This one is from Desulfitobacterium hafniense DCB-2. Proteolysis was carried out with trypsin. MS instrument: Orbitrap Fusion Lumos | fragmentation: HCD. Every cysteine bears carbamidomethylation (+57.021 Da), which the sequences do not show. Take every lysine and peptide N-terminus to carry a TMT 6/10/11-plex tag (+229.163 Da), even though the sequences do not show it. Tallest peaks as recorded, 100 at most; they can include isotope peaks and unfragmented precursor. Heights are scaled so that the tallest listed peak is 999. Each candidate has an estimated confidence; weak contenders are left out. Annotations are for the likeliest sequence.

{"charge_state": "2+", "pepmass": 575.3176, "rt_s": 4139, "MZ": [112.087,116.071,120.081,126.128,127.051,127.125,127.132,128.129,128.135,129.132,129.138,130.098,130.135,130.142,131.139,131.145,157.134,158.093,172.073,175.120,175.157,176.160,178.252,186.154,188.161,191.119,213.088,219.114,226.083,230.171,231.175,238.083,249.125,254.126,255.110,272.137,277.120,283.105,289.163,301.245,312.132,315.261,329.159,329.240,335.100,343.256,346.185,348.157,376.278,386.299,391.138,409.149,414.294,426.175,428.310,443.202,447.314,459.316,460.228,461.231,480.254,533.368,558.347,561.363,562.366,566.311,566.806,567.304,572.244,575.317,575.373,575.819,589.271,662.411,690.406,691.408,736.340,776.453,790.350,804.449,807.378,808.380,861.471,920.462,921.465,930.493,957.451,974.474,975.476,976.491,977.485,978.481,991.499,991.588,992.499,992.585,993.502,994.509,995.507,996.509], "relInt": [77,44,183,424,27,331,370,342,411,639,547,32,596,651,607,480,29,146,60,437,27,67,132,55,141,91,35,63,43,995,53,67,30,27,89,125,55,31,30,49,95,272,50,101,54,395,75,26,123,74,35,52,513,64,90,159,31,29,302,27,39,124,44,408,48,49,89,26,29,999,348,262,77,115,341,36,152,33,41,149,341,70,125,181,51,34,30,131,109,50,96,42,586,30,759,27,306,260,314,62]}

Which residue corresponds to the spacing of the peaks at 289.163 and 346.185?
For a gap of 57.022, the match is glycine (G), with residue mass 57.021.

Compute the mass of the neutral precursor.
It is 1148.621 Da, since (m/z − 1.00728) × 2 gives that value.

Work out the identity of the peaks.
175.120: y1 +R
289.163: y2 +N
346.185: y3 +G
460.228: y4 +N
589.271: y5 +E
736.340: y6 +F
807.378: y7 +A
343.256: b1 +L
414.294: b2 +A
561.363: b3 +F
690.406: b4 +E
804.449: b5 +N
861.471: b6 +G
158.093: y1-NH3
272.137: y2-NH3
329.159: y3-NH3
443.202: y4-NH3
572.244: y5-NH3
790.350: y7-NH3
315.261: a1
386.299: a2
533.368: a3
662.411: a4
776.453: a5
566.311: p-H2O^2
566.806: p-NH3^2
575.317: p^2
172.073: internal NG
191.119: internal AF-CO
219.114: internal AF
249.125: internal FE-CO
277.120: internal FE
348.157: internal AFE
112.087: imm. R-NH3
120.081: imm. F
230.171: intact tag
126.128: reporter ion
127.125: reporter ion
127.132: reporter ion
128.129: reporter ion
128.135: reporter ion
129.132: reporter ion
129.138: reporter ion
130.135: reporter ion
130.142: reporter ion
131.139: reporter ion
131.145: reporter ion
231.175: intact tag iso1
461.231: y4 iso1
562.366: b3 iso1
567.304: p-NH3^2 iso1
575.819: p^2 iso1
691.408: b4 iso1
808.380: y7 iso1

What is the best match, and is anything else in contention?
LAFENGNR - 0.99

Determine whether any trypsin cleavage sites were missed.
No.

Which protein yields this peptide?
Hydrolase, TatD family (Dhaf_0068, B8FY32), residues 242 to 249.

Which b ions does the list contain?
b1, b2, b3, b4, b5 and b6.

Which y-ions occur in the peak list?
y1, y2, y3, y4, y5, y6 and y7.